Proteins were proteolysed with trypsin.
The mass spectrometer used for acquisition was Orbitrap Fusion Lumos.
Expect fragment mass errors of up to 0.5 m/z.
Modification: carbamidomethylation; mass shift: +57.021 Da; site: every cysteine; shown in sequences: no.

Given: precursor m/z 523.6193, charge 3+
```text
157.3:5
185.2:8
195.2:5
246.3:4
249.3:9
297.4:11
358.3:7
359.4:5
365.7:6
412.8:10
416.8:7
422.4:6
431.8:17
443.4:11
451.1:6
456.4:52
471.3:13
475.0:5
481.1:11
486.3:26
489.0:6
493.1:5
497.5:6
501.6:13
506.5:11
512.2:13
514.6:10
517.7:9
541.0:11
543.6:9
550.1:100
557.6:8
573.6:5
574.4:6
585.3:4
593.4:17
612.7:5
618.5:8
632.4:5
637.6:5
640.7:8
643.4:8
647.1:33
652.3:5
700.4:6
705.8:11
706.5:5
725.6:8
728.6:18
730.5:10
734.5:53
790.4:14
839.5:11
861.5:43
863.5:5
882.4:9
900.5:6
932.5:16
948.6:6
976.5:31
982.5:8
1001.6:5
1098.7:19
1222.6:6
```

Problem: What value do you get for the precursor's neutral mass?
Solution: 1567.836 Da; that is (m/z − 1.00728) times 3.

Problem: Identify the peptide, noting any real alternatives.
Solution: LYGHPTGIHHPALR
Confidence: 99%

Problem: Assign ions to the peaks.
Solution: a2 at 249.3; y5++ at 297.4; y6++ at 365.7; y11+++ at 412.8; y7++ at 422.4; y12+++ at 431.8; a4 at 443.4; y8++ at 451.1; y4 at 456.4; b4 at 471.3; y13+++ at 486.3; b9++ at 489.0; y9++ at 501.6; parent-H2O+++ at 517.7; y10-H2O++ at 541.0; y10++ at 550.1; b10++ at 557.6; y5 at 593.4; y11++ at 618.5; b12-H2O++ at 632.4; y12++ at 647.1; y13++ at 728.6; y6 at 730.5; b8 at 839.5; y8 at 900.5; b9 at 976.5; y9 at 1001.6; y10 at 1098.7